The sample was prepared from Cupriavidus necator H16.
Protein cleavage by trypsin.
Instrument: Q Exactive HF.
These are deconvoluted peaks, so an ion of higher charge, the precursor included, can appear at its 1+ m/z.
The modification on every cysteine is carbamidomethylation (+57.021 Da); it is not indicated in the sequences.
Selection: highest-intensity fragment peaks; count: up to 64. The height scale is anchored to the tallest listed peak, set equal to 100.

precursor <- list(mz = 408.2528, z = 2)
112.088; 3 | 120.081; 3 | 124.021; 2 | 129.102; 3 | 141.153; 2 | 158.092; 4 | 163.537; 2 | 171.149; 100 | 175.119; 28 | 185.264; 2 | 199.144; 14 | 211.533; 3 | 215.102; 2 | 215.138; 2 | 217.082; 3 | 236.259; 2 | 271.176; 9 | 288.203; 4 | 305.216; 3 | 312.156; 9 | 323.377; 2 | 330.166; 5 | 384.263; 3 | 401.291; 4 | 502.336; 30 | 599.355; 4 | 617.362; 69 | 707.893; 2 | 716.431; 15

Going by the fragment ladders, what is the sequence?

At charge 2+, a precursor m/z of 408.2528 gives a neutral mass of 814.491 Da.

The y ladder begins at 19.018 (water plus a proton) and is read from the C-terminus:
y1 175.119: +156.101 = R
y2 288.203: +113.084 = L/I
y3 401.291: +113.088 = L/I
y4 502.336: +101.045 = T
y5 617.362: +115.026 = D
y6 716.431: +99.069 = V
Last y ion to MH+: 99.07 = V

Answer: the peptide is VVDTLLR, with calculated mass 814.491 Da. Note that the steps do not separate L from I.

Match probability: 0.99
Matched peaks:
immonium R-NH3	112.088
y1-NH3	158.092
a2	171.149
y1	175.119
b2	199.144
VD internal	215.102
TL internal	215.138
DT internal	217.082
y2-NH3	271.176
y2	288.203
DTL-H2O internal	312.156
DTL internal	330.166
y3-NH3	384.263
y3	401.291
y4	502.336
y5-H2O	599.355
y5	617.362
y6	716.431